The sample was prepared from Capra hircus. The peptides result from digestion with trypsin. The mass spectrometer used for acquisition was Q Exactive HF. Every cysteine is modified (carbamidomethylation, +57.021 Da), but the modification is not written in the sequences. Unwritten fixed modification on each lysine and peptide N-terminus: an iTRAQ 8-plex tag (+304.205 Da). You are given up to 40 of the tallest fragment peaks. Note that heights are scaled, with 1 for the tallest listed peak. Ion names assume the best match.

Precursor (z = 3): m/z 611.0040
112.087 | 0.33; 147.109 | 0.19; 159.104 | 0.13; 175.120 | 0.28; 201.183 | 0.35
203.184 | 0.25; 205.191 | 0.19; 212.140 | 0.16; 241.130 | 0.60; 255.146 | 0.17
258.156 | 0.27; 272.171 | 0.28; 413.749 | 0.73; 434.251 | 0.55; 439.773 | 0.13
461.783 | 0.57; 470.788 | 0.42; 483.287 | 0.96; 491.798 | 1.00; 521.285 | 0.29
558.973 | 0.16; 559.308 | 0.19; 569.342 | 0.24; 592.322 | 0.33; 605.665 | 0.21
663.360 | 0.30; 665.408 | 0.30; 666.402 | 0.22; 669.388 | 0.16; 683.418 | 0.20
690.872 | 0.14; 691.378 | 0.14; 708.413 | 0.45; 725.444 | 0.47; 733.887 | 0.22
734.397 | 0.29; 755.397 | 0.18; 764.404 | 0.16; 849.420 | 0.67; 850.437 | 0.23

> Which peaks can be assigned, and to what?
y(1) +R at 175.120; y(2) +P at 272.171; y(6) at 725.444; y(8)(2+) +TR at 491.798; b(1) +E at 434.251; b(2) +S at 521.285; b(3) +A at 592.322; b(4) +A at 663.360; b(5) +A at 734.397; b(6) +D at 849.420; y(2)-17 at 255.146; y(6)-17 at 708.413; y(8)-17(2+) at 483.287; y(13)-17(2+) at 690.872; int TR at 258.156; imm(R-17) at 112.087; y(13)-17(2+) M+1 at 691.378

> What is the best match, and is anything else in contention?
#1 ESAAADTRPTVRPR | 99%

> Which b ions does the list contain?
b1, b2, b3, b4, b5 and b6.

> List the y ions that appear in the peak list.
y1, y2, y6 and y8.